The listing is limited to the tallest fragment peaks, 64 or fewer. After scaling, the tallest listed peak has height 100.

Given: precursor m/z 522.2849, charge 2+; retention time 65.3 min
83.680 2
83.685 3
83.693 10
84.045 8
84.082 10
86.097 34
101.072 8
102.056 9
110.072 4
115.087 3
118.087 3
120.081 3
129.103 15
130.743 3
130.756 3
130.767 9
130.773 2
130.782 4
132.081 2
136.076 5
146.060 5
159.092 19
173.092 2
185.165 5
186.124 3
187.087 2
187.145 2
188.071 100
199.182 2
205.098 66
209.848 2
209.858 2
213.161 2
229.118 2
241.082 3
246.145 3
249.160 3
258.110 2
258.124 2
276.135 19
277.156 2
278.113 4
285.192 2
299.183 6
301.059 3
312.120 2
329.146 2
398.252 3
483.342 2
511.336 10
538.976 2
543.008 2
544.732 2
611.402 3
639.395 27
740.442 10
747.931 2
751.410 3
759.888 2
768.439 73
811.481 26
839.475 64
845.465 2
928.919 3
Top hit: AARVLQEAW
Confidence: confident
Modifications: none | Molecular formula: C47H74N14O13 | Calculated monoisotopic mass: 1042.5560 Da | Mass error: -0.7 ppm | Matched intensity: 64% | Bonds covered: 6 of 8 | Source protein: Intermediate conductance calcium-activated potassium channel protein 4 (KCNN4, O15554) | Position in protein: 315-323 | Neutral mass: 1042.555 Da
Fragment ions:
83.680 2 ?
83.685 3 ?
83.693 10 ?
84.045 8 imm(E-H2O)
84.082 10 ?
86.097 34 imm(L/I)
101.072 8 imm(Q)
102.056 9 imm(E)
110.072 4 ?
115.087 3 a2
118.087 3 ?
120.081 3 ?
129.103 15 ?
130.743 3 ?
130.756 3 ?
130.767 9 ?
130.773 2 ?
130.782 4 ?
132.081 2 ?
136.076 5 ?
146.060 5 ?
159.092 19 imm(W)
173.092 2 ?
185.165 5 int VL-CO
186.124 3 ?
187.087 2 y1-H2O
187.145 2 ?
188.071 100 ?
199.182 2 ?
205.098 66 y1
209.848 2 ?
209.858 2 ?
213.161 2 int VL
229.118 2 ?
241.082 3 ?
246.145 3 ?
249.160 3 ?
258.110 2 int QE
258.124 2 y2-H2O
276.135 19 y2
277.156 2 ?
278.113 4 ?
285.192 2 ?
299.183 6 b3
301.059 3 ?
312.120 2 ?
329.146 2 int QEA
398.252 3 b4
483.342 2 a5
511.336 10 b5
538.976 2 ?
543.008 2 ?
544.732 2 ?
611.402 3 a6
639.395 27 b6
740.442 10 a7
747.931 2 ?
751.410 3 b7-NH3
759.888 2 ?
768.439 73 b7
811.481 26 a8
839.475 64 b8
845.465 2 ?
928.919 3 ?

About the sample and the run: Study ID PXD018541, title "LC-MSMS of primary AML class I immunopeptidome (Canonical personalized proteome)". The sample material stems from Homo sapiens. Keep in mind that nobody digested this sample with a protease before measuring it. Mass spectrometer: Q Exactive HF.